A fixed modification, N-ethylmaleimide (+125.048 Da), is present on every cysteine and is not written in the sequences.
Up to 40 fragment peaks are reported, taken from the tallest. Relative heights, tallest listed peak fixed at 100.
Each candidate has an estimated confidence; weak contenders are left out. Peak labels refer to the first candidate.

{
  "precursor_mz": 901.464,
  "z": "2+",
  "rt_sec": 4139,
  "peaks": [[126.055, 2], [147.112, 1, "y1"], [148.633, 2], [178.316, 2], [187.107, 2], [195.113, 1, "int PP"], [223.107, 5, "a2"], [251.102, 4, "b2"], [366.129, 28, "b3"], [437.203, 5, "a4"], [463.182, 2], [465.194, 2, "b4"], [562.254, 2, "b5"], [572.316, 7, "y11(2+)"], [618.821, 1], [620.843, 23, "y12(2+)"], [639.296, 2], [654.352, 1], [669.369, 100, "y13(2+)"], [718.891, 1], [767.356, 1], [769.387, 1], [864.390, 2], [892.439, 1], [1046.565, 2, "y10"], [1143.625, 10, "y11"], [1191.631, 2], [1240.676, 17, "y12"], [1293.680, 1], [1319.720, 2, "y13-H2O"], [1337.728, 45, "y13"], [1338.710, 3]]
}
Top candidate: SYDVPPPGGESLELTLK - high, 90%
Modifications: none
Formula: C81H128N18O28
Share of listed intensity explained: 90%
Bonds covered: 7 of 16
Order taken from the database: S1-Y2, G8-L16

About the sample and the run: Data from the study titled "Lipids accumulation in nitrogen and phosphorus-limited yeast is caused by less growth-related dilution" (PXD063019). The study's record names Yarrowia lipolytica and Rhodotorula toruloides. For digestion, trypsin was used. Fragmentation technique: HCD.